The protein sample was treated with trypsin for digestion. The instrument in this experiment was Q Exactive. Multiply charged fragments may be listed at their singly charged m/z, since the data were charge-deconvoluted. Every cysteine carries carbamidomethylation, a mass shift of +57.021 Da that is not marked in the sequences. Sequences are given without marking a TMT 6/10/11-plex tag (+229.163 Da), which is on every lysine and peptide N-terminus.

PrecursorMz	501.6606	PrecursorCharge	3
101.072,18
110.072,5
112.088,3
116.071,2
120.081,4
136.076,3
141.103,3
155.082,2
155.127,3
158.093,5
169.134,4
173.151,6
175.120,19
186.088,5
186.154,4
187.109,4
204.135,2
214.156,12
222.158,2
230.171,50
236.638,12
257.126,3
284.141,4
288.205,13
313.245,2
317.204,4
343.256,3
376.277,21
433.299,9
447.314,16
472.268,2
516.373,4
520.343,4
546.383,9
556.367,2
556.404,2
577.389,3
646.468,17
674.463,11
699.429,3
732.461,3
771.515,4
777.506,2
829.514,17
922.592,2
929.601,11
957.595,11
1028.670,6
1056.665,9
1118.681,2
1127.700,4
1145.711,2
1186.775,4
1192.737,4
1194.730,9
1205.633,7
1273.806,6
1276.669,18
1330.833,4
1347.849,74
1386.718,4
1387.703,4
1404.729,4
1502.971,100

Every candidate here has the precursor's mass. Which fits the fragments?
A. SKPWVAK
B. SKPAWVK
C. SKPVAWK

A
Compare the matched b and y ions: 12 for A, 8 for B and 8 for C.

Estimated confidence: 99%
Annotation: intact tag = 230.171, b1 = 317.204, y1 = 376.277, y2 = 447.314, y3 = 546.383, a2 = 646.468, b2 = 674.463, y4 = 732.461, b3 = 771.515, y5 = 829.514, a4 = 929.601, b4 = 957.595, a5 = 1028.670, b5 = 1056.665, b6 = 1127.700, y6 = 1186.775, parent = 1502.971